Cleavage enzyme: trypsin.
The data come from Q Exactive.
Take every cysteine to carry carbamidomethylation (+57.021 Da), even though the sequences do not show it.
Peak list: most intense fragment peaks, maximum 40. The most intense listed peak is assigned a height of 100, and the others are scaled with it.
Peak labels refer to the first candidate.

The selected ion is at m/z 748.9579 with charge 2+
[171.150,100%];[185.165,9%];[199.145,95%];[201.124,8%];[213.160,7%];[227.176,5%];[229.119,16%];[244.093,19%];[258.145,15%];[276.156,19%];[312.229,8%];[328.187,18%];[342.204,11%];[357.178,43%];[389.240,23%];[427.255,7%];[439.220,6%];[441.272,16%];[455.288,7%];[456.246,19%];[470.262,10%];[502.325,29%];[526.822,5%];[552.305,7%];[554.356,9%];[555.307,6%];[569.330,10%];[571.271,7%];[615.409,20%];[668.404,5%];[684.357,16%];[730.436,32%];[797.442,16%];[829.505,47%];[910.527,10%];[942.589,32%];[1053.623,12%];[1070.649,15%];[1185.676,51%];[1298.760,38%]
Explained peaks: y2 +EK at 276.156, y3 +I at 389.240, y4 +L at 502.325, y5 +I at 615.409, y6 +D at 730.436, y7 +V at 829.505, y8 +L at 942.589, y9 +Q at 1070.649, y10 +D at 1185.676, y11 +I at 1298.760, b2 +VV at 199.145, b3 +I at 312.229, b4 +D at 427.255, b6 +QL at 668.404, y2-H2O at 258.145, y9-NH3 at 1053.623, y9-H2O^2+ at 526.822, a2 at 171.150, int(VI-CO) at 185.165, int(ID-CO) at 201.124, int(VI) at 213.160, int(IL) at 227.176, int(ID) at 229.119, int(DQ) at 244.093, int(VID) at 328.187, int(DIL) at 342.204, int(IDQ) at 357.178, int(LVDI) at 441.272, int(DILI) at 455.288, int(VIDQ) at 456.246, int(IDQL) at 470.262
Sequences that fit: {"VVIDQLVDILIEK": 0.99}
Theoretical neutral mass: 1495.8861 Da | Error: +10.1 ppm | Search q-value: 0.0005 | Order not fixed by the main ion series: E12-K13